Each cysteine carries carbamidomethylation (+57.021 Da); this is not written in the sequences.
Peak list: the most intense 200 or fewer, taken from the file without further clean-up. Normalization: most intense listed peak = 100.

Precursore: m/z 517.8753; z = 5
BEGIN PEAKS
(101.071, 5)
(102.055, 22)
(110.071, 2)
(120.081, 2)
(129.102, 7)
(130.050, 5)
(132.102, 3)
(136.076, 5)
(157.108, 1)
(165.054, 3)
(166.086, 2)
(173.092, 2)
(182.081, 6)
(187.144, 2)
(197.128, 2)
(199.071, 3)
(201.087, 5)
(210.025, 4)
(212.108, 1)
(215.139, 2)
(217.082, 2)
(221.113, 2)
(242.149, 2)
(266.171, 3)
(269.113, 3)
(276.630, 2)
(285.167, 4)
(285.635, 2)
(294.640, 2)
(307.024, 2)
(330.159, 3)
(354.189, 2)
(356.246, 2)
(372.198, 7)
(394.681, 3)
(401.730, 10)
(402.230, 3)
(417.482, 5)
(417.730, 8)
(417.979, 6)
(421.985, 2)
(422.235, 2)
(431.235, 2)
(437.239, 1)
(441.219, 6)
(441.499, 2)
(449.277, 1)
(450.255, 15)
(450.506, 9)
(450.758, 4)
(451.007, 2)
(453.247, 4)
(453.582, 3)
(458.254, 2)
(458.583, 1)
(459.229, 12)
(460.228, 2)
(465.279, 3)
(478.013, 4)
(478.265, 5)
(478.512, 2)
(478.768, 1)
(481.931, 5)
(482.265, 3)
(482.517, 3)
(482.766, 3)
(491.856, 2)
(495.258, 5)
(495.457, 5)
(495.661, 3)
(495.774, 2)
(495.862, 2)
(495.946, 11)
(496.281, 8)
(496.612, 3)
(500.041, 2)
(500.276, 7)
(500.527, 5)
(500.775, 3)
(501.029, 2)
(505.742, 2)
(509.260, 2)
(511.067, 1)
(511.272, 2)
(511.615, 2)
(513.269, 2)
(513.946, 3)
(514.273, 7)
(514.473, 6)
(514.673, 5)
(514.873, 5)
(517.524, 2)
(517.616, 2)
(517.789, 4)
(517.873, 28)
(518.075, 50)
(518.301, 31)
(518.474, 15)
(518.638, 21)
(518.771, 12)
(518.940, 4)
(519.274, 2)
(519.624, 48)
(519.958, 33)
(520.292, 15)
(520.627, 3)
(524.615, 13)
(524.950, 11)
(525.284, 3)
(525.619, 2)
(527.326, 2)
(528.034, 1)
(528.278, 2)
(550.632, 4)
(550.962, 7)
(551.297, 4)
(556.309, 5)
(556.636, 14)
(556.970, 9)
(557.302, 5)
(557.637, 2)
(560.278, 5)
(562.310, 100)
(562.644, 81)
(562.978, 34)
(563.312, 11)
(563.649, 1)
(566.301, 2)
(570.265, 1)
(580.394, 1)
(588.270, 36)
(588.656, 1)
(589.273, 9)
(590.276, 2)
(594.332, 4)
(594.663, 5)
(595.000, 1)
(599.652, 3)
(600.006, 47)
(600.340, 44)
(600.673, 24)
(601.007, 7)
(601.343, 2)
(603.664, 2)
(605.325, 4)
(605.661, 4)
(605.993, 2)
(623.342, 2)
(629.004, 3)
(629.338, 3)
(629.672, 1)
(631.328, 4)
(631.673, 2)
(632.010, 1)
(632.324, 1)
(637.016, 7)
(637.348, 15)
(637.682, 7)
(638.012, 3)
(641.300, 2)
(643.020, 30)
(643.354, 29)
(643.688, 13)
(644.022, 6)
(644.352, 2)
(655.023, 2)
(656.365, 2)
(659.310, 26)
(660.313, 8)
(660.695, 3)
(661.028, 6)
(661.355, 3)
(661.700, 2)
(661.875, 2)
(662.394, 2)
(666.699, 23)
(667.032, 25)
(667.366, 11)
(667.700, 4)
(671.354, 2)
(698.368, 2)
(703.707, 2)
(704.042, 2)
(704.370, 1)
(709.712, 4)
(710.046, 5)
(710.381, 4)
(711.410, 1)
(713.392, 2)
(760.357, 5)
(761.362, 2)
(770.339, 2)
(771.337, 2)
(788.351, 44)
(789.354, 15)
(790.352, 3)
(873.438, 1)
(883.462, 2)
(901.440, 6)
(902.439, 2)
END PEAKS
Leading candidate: RQSSEAEIQAKARQAEAAERSRL, very high
Modified residues: none; Elemental formula: C104H181N39O38; Explained intensity: 67%; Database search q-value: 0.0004; Protein: Plectin (PLEC, Q15149); Order not shown by the fragments: R1-Q2, A12-E16, A17-E19, R20-R22
Fragment annotation: 101.071 imm(Q); 102.055 imm(E); 132.102 y1; 173.092 EA-CO internal; 199.071 SE-H2O internal; 201.087 EA internal; 217.082 SE internal; 221.113 b4-H2O++; 242.149 IQ internal; 266.171 y4++; 285.167 b2; 285.635 b5-H2O++; 294.640 b5++; 330.159 b6++; 354.189 b3-H2O; 372.198 b3; 394.681 b7++; 401.730 y7++; 402.230 y7++ iso1; 431.235 a4; 441.219 b4-H2O; 453.247 y12+++; 453.582 y12+++ iso1; 459.229 b4; 460.228 b4 iso1; 495.946 y13+++; 496.281 y13+++ iso1; 496.612 y13+++ iso2; 514.273 precursor-H2O^5; 514.473 precursor-NH3^5; 514.673 precursor-NH3^5 iso1; 514.873 precursor-NH3^5 iso2; 517.873 precursor^5; 518.075 precursor^5 iso1; 519.624 y14+++; 519.958 y14+++ iso1; 520.292 y14+++ iso2; 520.627 y14+++ iso3; 560.278 a5; 562.310 y15+++; 562.644 y15+++ iso1; 562.978 y15+++ iso2; 563.312 y15+++ iso3; 570.265 b5-H2O; 588.270 b5; 589.273 b5 iso1; 590.276 b5 iso2; 600.006 y16+++; 600.340 y16+++ iso1; 600.673 y16+++ iso2; 601.007 y16+++ iso3; 641.300 b6-H2O; 643.020 y17+++; 643.354 y17+++ iso1; 643.688 y17+++ iso2; 644.022 y17+++ iso3; 659.310 b6; 660.313 b6 iso1; 666.699 y18+++; 667.032 y18+++ iso1; 667.366 y18+++ iso2; 667.700 y18+++ iso3; 709.712 y19+++; 710.046 y19+++ iso1; 710.381 y19+++ iso2; 760.357 a7; 761.362 a7 iso1; 770.339 b7-H2O; 771.337 b7-H2O iso1; 788.351 b7; 789.354 b7 iso1; 790.352 b7 iso2; 873.438 a8; 901.440 b8; 902.439 b8 iso1

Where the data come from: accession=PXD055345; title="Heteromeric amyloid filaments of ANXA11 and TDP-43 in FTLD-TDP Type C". The biological source of the sample is Homo sapiens. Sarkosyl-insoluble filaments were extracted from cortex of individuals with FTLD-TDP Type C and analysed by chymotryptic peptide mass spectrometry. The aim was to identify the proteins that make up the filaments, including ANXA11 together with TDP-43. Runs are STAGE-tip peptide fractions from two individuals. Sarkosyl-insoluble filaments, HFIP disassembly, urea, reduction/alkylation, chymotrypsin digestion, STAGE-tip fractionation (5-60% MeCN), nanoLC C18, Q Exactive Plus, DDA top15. Experimental condition: material: prefrontal cortex, sarkosyl-insoluble filament extract; clinical group: FTLD-TDP type C; extract: sarkosyl-insoluble, chymotrypsin digest; fraction: 3. Protease for the digest: chymotrypsin. Measured on Q Exactive Plus (HCD).